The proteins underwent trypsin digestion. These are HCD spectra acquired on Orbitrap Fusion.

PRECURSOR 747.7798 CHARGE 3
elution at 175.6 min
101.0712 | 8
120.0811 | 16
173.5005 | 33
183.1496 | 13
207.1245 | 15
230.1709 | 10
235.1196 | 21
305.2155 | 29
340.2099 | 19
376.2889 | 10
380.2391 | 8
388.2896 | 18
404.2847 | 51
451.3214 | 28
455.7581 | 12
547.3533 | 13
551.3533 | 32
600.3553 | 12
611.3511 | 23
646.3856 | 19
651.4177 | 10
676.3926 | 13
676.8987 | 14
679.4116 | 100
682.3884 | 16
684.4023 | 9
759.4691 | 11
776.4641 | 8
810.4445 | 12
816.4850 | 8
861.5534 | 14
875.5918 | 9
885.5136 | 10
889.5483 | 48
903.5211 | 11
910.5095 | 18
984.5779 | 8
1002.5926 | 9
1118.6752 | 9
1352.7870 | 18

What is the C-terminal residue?
L/I = leucine or isoleucine.

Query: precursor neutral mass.
Subtract 1.00728 from the m/z and multiply the result by 3: 2240.318 Da.

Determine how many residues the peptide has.
Residue count: 14.

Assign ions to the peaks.
  875.59 y5
  1118.68 y7 +EN
  1352.79 y9 +PH
  676.90 y9++
  404.28 b1 +(tmtpro)-V
  551.35 b2 +F
  679.41 b3 +Q
  776.46 b4 +P
  889.55 b5 +L
  376.29 a1
  651.42 a3
  861.55 a5
  207.12 internal PH-CO
  235.12 internal PH
  547.35 internal NK(tmtpro)
  676.39 internal ENK(tmtpro)
  910.51 internal PHENK(tmtpro)
  101.07 immonium Q
  120.08 immonium F
  305.22 tag ion

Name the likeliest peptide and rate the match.
(tmtpro)-VFQPLPHENK(tmtpro)PLTL 99%